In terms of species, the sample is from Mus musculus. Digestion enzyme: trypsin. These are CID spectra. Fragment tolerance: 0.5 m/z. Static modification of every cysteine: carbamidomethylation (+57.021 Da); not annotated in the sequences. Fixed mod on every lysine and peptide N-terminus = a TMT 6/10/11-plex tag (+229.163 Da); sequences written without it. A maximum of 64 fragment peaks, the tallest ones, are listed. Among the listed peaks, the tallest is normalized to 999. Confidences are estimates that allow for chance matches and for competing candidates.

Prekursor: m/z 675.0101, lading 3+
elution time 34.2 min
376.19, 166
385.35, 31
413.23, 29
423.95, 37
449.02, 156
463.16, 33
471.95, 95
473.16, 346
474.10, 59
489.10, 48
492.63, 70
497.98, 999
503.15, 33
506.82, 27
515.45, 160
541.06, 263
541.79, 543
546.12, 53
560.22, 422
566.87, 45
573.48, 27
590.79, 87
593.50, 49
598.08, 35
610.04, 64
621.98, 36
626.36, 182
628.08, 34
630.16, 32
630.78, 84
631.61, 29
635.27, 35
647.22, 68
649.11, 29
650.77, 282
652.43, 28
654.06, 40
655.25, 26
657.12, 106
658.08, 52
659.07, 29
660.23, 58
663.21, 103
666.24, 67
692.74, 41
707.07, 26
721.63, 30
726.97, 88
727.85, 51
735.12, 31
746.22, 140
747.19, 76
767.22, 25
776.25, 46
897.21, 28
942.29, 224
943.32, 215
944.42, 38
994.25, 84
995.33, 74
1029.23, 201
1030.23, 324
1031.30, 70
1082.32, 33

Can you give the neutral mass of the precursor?
Neutral mass: 2022.008 Da; formula: (m/z − 1.00728) × 3.

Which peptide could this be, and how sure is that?
GTPSSSPVSPQES[Phospho]PK
Reliability: high

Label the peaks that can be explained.
376.19 -> y1, 473.16 -> y2, 897.21 -> y5, 994.25 -> y6, 497.98 -> y6(2+), 541.06 -> y7(2+), 590.79 -> y8(2+), 746.22 -> b6, 942.29 -> b8, 471.95 -> b8(2+), 1029.23 -> b9, 515.45 -> b9(2+), 726.97 -> b13-H3PO4(2+), 449.02 -> y5(2+) or y6-H3PO4(2+), 630.78 -> y9-NH3(2+) or y9-H2O(2+), 474.10 -> y2+i, 747.19 -> b6+i